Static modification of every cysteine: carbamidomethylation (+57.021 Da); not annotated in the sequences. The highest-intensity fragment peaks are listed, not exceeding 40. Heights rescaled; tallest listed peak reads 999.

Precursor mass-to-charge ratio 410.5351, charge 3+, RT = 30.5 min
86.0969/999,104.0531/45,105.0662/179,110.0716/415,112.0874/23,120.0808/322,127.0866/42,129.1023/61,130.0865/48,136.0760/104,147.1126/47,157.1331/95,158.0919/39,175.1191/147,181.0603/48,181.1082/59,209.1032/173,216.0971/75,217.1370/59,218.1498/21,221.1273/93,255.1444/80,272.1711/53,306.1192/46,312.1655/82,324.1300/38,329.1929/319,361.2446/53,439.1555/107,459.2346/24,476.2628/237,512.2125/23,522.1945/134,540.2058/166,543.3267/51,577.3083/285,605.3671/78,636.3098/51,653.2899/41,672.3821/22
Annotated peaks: 175.1191 = y1 +R; 272.1711 = y2 +P; 329.1929 = y3 +G; 476.2628 = y4 +F; 577.3083 = y5 +T; 209.1032 = b2 +HA; 324.1300 = b3 +D; 439.1555 = b4 +N[Deamidated]; 540.2058 = b5 +T; 653.2899 = b6 +L; 158.0919 = y1-17; 255.1444 = y2-17; 312.1655 = y3-17; 459.2346 = y4-17; 672.3821 = y6-18; 306.1192 = b3-18; 522.1945 = b5-18; 181.1082 = a2; 512.2125 = a5; 86.0969 = imm L/I; 110.0716 = imm H; 112.0874 = imm R-17; 120.0808 = imm F
Possible sequences:
* HADN[Deamidated]TLTFGPR (firm)
PTMs: deamidation on N4 | Formula: C53H80N16O18 | Theoretical neutral mass: 1228.5837 Da | Precursor mass error: -0.1 ppm | Explained intensity: 77% | Bonds covered: 9 of 10 | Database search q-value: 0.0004 | Source protein: Large ribosomal subunit protein uL6 (rplF, P0AG57) | Taxon: Escherichia coli | Neutral mass: 1228.583 Da | Stretches of unproven order: H1-A2

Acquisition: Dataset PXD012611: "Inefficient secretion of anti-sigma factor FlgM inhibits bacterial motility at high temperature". The sample originates from Escherichia coli. SLS lysis with heat and sonication, reduction, alkylation, trypsin digestion, C18 cleanup; pooled peptides split into 6 high-pH fractions for library; nanoLC C18 on Q Exactive Plus, DDA top10 for library, DIA 19 windows for samples. Experimental condition: run type: fraction series; material: cells; pool: peptides of all growth temperatures (37°C and 42°C); extract: high pH reversed-phase peptide fraction. Protease for the digest: trypsin.